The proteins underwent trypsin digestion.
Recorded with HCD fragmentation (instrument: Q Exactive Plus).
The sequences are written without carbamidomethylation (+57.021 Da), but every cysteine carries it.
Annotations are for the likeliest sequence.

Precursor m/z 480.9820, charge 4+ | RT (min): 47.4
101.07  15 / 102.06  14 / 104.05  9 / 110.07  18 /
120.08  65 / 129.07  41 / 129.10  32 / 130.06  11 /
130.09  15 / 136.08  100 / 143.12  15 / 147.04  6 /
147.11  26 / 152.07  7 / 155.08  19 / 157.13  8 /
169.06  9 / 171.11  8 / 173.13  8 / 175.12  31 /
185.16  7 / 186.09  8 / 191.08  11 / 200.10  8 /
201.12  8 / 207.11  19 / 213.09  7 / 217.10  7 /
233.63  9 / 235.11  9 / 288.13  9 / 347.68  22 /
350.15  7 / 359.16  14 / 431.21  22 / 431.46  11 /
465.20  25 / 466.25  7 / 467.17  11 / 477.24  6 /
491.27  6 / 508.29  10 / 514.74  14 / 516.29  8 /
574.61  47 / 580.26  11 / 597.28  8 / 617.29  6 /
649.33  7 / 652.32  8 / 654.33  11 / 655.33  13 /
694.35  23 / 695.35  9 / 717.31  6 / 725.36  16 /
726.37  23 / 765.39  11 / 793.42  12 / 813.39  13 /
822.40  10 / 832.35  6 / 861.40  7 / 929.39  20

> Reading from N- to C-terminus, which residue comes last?
Lysine, i.e. K.

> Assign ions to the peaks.
147.11 [y1 +K] | 467.17 [y3 +CC] | 580.26 [y4 +L] | 717.31 [y5 +H] | 359.16 [y5^2+] | 832.35 [y6 +D] | 929.39 [y7 +P] | 465.20 [y7^2+] | 514.74 [y8^2+ +V] | 861.40 [y14^2+] | 574.61 [y14^3+] | 431.21 [y14^4+] | 617.29 [y16^3+ +GA] | 129.07 [b2 +AG] | 200.10 [b3 +A] | 129.10 [y1-18] | 130.09 [y1-17] | 101.07 [a2] | 694.35 [int(PDRPVE)] | 102.06 [imm(E)] | 110.07 [imm(H)] | 431.46 [y14^4+ 13C]

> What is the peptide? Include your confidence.
AGAPDRPVEVPDHLCCK
Confidence in the match: very high